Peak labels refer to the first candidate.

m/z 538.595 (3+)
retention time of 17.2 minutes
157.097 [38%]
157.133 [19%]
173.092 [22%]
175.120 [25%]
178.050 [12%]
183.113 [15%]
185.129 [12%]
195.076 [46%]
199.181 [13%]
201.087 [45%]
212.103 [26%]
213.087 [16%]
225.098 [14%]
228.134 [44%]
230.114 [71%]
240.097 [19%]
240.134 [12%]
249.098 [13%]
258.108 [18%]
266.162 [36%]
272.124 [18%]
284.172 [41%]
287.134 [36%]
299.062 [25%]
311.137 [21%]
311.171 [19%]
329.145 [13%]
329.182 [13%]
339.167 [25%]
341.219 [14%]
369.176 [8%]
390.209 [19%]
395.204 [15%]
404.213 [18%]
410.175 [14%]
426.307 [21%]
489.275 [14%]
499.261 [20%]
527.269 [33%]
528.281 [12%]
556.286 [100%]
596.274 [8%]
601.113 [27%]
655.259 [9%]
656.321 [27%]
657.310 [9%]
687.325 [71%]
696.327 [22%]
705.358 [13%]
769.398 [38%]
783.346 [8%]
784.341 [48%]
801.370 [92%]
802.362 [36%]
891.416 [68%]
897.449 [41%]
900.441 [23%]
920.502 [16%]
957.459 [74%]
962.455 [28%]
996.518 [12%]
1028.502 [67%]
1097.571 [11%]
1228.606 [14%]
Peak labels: y2 284.172, y4 499.261, y5 556.286, y6 687.325, y7 801.370, y8 900.441, y9 957.459, y10 1028.502, b2 230.114, b3 287.134, b7 657.310, y2-H2O 266.162, y3-NH3 395.204, y7-H2O 783.346, y7-NH3 784.341, b2-H2O 212.103, b2-NH3 213.087, b4-NH3 369.176, b8-H2O 696.327, internal GV 157.097, internal AE-CO 173.092, internal AE 201.087, internal GVA 228.134, internal EAG-H2O 240.097, internal EAG 258.108, internal AEA 272.124, internal AEAG 329.145, internal GSQH 410.175
Candidate: TQGVAEAGVNMGSQHK
Conf.: near certain
Modified residues: none; Formula: C65H108N22O24S; Explained intensity: 57%; Precursor neutral mass: 1612.763 Da

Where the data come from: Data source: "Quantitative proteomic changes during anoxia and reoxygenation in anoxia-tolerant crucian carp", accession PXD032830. Experimental condition: organism: Carassius carassius. The protease used was trypsin. The experiment used Q Exactive as its mass spectrometer.